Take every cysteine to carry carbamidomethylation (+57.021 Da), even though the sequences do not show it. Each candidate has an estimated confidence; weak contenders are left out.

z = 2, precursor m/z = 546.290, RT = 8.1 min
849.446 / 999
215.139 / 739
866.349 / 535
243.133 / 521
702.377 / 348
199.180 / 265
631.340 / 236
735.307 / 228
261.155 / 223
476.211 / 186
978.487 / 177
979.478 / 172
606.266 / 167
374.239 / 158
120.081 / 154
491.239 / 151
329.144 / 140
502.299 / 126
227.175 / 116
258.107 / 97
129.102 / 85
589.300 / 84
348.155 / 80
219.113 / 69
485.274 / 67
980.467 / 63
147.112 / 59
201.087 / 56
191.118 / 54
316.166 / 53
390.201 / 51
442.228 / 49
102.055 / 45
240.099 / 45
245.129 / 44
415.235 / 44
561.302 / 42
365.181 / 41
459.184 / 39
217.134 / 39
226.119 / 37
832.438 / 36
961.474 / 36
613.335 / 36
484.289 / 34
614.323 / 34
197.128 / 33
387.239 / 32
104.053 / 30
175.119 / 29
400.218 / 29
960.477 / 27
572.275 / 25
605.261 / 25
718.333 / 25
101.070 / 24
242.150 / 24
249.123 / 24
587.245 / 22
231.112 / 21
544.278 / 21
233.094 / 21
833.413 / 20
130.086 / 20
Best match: IEFAEQINK
Estimated confidence: 0.99
Mods: none; Explained intensity: 66%; Bond coverage: 8 of 8; Precursor neutral mass: 1090.565 Da
Annotated peaks: 101.070 immonium Q | 102.055 immonium E | 120.081 immonium F | 129.102 y1-H2O | 130.086 y1-NH3 | 147.112 y1 | 191.118 internal-FA-CO | 201.087 internal-AE | 215.139 a2 | 219.113 internal-FA | 240.099 internal-EQ-H2O | 242.150 internal-QI | 243.133 b2 | 258.107 internal-EQ | 261.155 y2 | 329.144 internal-AEQ | 348.155 internal-EFA | 374.239 y3 | 390.201 b3 | 442.228 internal-AEQI | 476.211 internal-FAEQ | 484.289 y4-H2O | 485.274 y4-NH3 | 502.299 y4 | 572.275 b5-H2O | 613.335 y5-H2O | 631.340 y5 | 702.377 y6 | 718.333 b6 | 849.446 y7 | 960.477 y8-H2O | 978.487 y8

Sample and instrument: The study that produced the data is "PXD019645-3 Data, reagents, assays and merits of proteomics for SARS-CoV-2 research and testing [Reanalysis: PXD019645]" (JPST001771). The digesting enzyme was trypsin. The mass spectrometer used for acquisition was Orbitrap Fusion Lumos.